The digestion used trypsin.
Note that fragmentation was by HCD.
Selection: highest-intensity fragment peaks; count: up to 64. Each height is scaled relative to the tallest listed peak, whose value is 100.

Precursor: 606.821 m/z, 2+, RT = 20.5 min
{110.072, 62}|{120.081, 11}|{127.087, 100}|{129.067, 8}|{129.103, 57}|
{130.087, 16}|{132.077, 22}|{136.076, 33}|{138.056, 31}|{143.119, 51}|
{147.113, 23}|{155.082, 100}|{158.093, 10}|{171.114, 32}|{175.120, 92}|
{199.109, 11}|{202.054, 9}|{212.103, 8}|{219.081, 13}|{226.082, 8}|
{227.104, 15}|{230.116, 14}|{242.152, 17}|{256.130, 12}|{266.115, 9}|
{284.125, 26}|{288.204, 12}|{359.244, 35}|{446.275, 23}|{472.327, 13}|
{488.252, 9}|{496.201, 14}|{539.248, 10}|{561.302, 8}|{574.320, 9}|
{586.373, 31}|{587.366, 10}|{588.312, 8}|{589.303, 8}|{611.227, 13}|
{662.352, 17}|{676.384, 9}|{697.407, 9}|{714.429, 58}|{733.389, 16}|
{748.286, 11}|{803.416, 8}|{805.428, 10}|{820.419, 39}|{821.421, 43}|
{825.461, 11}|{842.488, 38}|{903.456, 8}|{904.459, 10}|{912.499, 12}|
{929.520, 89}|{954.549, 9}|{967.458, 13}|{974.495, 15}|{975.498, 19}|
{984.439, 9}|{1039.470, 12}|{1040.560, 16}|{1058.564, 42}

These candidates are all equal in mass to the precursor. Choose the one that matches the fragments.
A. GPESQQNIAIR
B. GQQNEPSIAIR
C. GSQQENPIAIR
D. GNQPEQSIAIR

Best fit: A
b and y ions with a match: 11 for A, 4 for B, 4 for C and 4 for D.

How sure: 0.99
Peaks accounted for: 127.087: a2; 155.082: b2; 158.093: y1-NH3; 175.120: y1; 199.109: int(PE-CO); 227.104: int(PE); 256.130: a3; 266.115: b3-H2O; 284.125: b3; 288.204: y2; 359.244: y3; 472.327: y4; 586.373: y5; 697.407: y6-NH3; 714.429: y6; 825.461: y7-NH3; 842.488: y7; 912.499: y8-NH3; 929.520: y8; 1040.560: y9-H2O; 1058.564: y9